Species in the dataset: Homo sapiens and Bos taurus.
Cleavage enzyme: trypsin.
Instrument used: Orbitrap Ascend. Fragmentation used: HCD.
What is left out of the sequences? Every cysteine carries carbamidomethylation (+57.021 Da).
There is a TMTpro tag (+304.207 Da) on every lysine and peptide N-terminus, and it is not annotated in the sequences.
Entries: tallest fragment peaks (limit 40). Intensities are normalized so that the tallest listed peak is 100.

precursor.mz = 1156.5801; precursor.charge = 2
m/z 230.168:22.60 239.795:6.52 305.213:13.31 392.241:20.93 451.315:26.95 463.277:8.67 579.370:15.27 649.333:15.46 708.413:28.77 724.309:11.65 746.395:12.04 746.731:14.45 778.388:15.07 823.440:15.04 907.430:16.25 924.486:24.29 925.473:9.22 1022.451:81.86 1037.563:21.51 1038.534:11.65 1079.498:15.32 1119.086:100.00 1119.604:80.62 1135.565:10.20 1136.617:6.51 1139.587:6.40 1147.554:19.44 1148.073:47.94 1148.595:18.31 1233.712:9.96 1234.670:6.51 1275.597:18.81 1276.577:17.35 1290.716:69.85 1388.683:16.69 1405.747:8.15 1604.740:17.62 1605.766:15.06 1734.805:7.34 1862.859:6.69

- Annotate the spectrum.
  cleaved tag 305.213
b1+ 392.241
y1+ 451.315
b2+ 463.277
y2+ 579.370
b4+ 649.333
y3+ 708.413
b5+ 778.388
y4+ 823.440
b6+ 907.430
y5+ 924.486
b7+ 1022.451
y6+ 1037.563
b8+ 1079.498
y7-NH3+ 1119.604
y7+ 1136.617
prec-H2O++ 1147.554
prec-NH3++ 1148.073
y8+ 1233.712
b10+ 1275.597
y9+ 1290.716
b11+ 1388.683
y10+ 1405.747
b13+ 1604.740

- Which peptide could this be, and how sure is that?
  SAGEEEDGPVLTDEQK
ID confidence: 99%

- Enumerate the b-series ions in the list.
  b1, b2, b4, b5, b6, b7, b8, b10, b11 and b13.

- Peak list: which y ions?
  y1, y2, y3, y4, y5, y6, y7, y8, y9 and y10.

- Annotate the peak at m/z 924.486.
  The identity of the m/z 924.486 peak is y5+: the last 5 residues (TDEQK), charge 1+.

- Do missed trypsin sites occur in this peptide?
  Count: 0.